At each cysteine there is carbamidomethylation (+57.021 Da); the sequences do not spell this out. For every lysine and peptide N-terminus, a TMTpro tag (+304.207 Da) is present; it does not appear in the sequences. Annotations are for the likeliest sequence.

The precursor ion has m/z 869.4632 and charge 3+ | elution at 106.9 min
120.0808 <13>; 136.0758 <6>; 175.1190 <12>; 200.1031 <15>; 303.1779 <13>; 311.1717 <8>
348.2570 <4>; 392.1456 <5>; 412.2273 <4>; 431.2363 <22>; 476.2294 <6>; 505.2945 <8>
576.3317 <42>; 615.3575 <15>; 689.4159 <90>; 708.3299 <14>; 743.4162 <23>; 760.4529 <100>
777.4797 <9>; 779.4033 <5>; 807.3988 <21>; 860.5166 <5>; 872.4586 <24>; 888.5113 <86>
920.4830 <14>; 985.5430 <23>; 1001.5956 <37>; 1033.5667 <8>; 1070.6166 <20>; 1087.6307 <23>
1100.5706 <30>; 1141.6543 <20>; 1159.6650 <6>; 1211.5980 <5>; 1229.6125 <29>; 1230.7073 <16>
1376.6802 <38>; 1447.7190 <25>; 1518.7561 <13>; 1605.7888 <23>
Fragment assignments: [(175.1190, "y1 +R"), (303.1779, "y2 +Q"), (431.2363, "y3 +Q"), (615.3575, "y5 +AL"), (743.4162, "y6 +Q"), (872.4586, "y7 +E"), (985.5430, "y8 +L"), (1100.5706, "y9 +D"), (1229.6125, "y10 +E"), (1376.6802, "y11 +F"), (1447.7190, "y12 +A"), (1518.7561, "y13 +A"), (1605.7888, "y14 +S"), (505.2945, "b2 +AE"), (576.3317, "b3 +A"), (689.4159, "b4 +L"), (760.4529, "b5 +A"), (888.5113, "b6 +Q"), (1001.5956, "b7 +I"), (1159.6650, "b9 +SA"), (1230.7073, "b10 +A"), (1211.5980, "y10-H2O"), (1070.6166, "b8-H2O"), (1141.6543, "b9-H2O"), (348.2570, "a1"), (860.5166, "a6"), (200.1031, "internal AQ"), (392.1456, "internal FED"), (120.0808, "Imm-F")]
What it could be:
* AEALAQISAAFEDLEQALQQR (confidence 0.99)
Modifications: only the fixed ones | Precursor mass error: +0.2 ppm | Intensity explained: 87% | Bond coverage: 18 of 20 | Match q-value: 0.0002 | Observed mass: 2605.368 Da

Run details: The sample was obtained from Rattus norvegicus. The sample: material: hippocampus; time: young adult (8 weeks old at start); tmt mix: ethanol gavage and water gavage rats; fraction: 10. Proteins were digested with trypsin. The experiment used Q Exactive HF as its mass spectrometer.